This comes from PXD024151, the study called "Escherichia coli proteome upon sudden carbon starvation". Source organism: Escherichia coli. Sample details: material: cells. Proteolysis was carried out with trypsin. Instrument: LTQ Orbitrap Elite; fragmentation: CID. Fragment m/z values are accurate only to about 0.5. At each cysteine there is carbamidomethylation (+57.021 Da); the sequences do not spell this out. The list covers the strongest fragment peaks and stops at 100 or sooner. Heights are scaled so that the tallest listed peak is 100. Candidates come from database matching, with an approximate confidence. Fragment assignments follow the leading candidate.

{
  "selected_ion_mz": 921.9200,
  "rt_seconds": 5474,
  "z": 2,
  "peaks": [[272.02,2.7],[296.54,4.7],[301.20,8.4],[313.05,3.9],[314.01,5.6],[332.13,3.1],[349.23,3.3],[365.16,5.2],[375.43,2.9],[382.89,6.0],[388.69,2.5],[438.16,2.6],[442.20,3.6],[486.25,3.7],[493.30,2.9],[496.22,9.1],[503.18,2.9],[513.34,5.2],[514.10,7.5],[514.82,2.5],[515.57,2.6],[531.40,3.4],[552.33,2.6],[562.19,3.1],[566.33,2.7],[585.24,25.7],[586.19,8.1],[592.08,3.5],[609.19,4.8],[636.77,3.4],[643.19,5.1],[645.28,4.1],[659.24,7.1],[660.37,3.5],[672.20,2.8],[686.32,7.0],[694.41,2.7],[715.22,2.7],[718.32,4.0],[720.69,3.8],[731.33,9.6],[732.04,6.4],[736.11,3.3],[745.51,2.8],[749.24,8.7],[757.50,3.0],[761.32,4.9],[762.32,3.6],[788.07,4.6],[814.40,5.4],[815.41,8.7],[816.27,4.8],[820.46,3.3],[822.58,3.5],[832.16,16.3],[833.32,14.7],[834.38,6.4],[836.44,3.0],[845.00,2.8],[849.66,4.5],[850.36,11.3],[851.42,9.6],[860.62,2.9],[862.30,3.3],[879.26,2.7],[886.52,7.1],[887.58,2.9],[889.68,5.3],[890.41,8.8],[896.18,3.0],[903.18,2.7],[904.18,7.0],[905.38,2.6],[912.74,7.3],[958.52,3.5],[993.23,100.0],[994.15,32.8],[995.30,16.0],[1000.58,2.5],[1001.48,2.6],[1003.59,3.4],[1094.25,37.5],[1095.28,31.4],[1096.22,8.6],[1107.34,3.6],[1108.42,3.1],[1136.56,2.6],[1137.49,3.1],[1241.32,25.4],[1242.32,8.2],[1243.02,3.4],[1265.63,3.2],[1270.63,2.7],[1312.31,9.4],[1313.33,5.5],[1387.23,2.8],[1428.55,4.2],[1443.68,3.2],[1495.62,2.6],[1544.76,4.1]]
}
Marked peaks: 592.08 is y_5, 736.11 is y_7 +GS, 896.18 is y_8 +C, 993.23 is y_9 +P, 1094.25 is y_10 +T, 1241.32 is y_11 +F, 1312.31 is y_12 +A, 313.05 is b_3 +QLA, 749.24 is b_7, 850.36 is b_8 +T, 1107.34 is b_10 +PC, 879.26 is y_8-NH3, 514.10 is b_5-NH3, 585.24 is b_6-NH3, 731.33 is b_7-H2O, 832.16 is b_8-H2O, 503.18 is a_5, 586.19 is b_6-NH3 M+1, 994.15 is y_9 M+1, 1095.28 is y_10 M+1, 1108.42 is b_10 M+1, 1242.32 is y_11 M+1, 1313.33 is y_12 M+1
Best hit: QLASMAFTPCGSQDMAK [near certain]
Calculated monoisotopic mass: 1841.8110 Da | Mass error: +7.8 ppm | Bonds covered: 8 of 16 | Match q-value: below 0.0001 | Protein match: Recombination-associated protein RdgC (rdgC, Q8XEA1) | Residues: 26-42 | Taxon: Escherichia coli | Stretches of unproven order: Q1-A3, S4-M5, G11-S12, Q13-K17